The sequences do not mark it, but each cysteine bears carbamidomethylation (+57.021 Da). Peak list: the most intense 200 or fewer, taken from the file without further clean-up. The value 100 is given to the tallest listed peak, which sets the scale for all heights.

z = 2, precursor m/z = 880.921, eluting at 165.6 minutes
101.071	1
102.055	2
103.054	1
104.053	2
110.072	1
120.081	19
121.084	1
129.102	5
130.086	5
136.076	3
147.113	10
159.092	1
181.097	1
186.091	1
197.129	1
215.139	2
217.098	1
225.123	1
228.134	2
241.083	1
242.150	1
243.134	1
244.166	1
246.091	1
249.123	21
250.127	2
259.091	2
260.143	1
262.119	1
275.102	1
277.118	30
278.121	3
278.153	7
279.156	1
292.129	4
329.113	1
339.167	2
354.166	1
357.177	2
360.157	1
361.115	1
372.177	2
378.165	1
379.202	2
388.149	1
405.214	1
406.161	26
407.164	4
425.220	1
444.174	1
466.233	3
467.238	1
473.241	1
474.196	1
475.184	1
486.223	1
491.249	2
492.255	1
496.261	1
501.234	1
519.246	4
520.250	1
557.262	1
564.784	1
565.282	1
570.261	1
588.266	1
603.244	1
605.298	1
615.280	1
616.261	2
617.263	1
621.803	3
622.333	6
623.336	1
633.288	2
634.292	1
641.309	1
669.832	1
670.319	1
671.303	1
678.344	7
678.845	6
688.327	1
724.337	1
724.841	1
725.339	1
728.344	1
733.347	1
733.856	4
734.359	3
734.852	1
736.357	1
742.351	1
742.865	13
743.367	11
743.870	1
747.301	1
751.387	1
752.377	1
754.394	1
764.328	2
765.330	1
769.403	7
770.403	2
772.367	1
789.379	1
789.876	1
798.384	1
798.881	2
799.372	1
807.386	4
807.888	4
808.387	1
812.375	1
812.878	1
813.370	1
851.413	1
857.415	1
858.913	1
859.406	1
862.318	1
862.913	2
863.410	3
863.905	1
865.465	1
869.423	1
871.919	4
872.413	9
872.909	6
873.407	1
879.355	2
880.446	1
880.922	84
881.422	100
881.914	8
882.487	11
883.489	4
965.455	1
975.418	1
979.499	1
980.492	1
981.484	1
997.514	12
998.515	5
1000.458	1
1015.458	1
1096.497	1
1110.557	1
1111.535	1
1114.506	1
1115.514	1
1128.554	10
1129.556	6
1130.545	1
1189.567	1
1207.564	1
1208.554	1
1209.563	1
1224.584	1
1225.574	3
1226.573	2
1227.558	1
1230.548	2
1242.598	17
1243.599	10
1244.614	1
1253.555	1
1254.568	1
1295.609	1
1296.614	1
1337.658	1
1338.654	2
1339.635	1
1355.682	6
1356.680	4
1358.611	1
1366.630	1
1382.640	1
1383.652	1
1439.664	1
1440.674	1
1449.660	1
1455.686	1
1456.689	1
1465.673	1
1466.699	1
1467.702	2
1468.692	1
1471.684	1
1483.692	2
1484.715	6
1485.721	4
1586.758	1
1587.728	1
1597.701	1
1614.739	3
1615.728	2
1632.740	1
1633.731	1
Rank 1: FEELNMDLFRSTMK
Match confidence: very strong, 99%
Next best: none in contention
Formula: C77H121N19O24S2 | Source protein: Endoplasmic reticulum chaperone BiP (HSPA5, P11021) | Neutral mass: 1759.827 Da
Fragment ions: 102.055 Imm-E, 104.053 Imm-M, 120.081 Imm-F, 121.084 Imm-F isotope, 129.102 y1-H2O+, 130.086 y1-NH3+, 147.113 y1+, 215.139 int(EL-CO), 225.123 int(EL-H2O), 228.134 int(LN), 241.083 int(EE-H2O), 243.134 int(EL), 246.091 int(NM), 249.123 a2+, 250.127 a2+ isotope, 259.091 int(EE), 260.143 y2-H2O+, 277.118 b2+, 278.121 b2+ isotope, 278.153 y2+, 279.156 y2+ isotope, 339.167 int(ELN-H2O), 354.166 int(EEL-H2O), 357.177 int(ELN), 360.157 int(MDL), 361.115 int(NMD), 372.177 int(EEL), 378.165 a3+, 379.202 y3+, 388.149 b3-H2O+, 406.161 b3+, 407.164 b3+ isotope, 466.233 y4+, 467.238 y4+ isotope, 486.223 int(EELN), 491.249 a4+, 492.255 int(FRST), 501.234 b4-H2O+, 519.246 b4+, 520.250 b4+ isotope, 564.784 y9++, 565.282 y9++ isotope, 615.280 b5-H2O+, 616.261 b5-NH3+, 617.263 b5-NH3+ isotope, 621.803 y10++, 622.333 y5+, 623.336 y5+ isotope, 633.288 b5+, 634.292 b5+ isotope, 669.832 y11-NH3++, 678.344 y11++, 678.845 y11++ isotope, 733.347 b12-H2O++, 733.856 y12-H2O++, 734.359 y12-H2O++ isotope, 742.351 b12++, 742.865 y12++, 743.367 y12++ isotope, 743.870 y12++ 2nd isotope, 747.301 b6-NH3+, 751.387 y6-H2O+, 752.377 y6-NH3+, 764.328 b6+, 765.330 b6+ isotope, 769.403 y6+, 770.403 y6+ isotope, 798.384 y13-H2O++, 798.881 y13-NH3++, 807.386 y13++, 807.888 y13++ isotope, 808.387 y13++ 2nd isotope, 865.465 y7-NH3+, 871.919 precursor-H2O++, 872.413 precursor-NH3++, 872.909 precursor-NH3++ isotope, 873.407 precursor-NH3++ 2nd isotope, 880.922 precursor++, 881.422 precursor++ isotope, 975.418 b8-NH3+, 979.499 y8-H2O+, 980.492 y8-NH3+, 997.514 y8+, 998.515 y8+ isotope, 1111.535 y9-NH3+, 1128.554 y9+, 1129.556 y9+ isotope, 1224.584 y10-H2O+, 1225.574 y10-NH3+, 1226.573 y10-NH3+ isotope, 1242.598 y10+, 1243.599 y10+ isotope, 1295.609 b10+, 1296.614 b10+ isotope, 1338.654 y11-NH3+, 1355.682 y11+, 1356.680 y11+ isotope, 1382.640 b11+, 1383.652 b11+ isotope, 1455.686 a12+, 1456.689 a12+ isotope, 1465.673 b12-H2O+, 1467.702 y12-NH3+, 1483.692 b12+, 1484.715 y12+, 1485.721 y12+ isotope, 1597.701 b13-NH3+, 1614.739 b13+

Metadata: Sampled organism(s): Homo sapiens. Recorded for this sample: method: Q Exactive, LC-MS/MS. Protein digestion was performed with trypsin. Fragment ions were generated by HCD.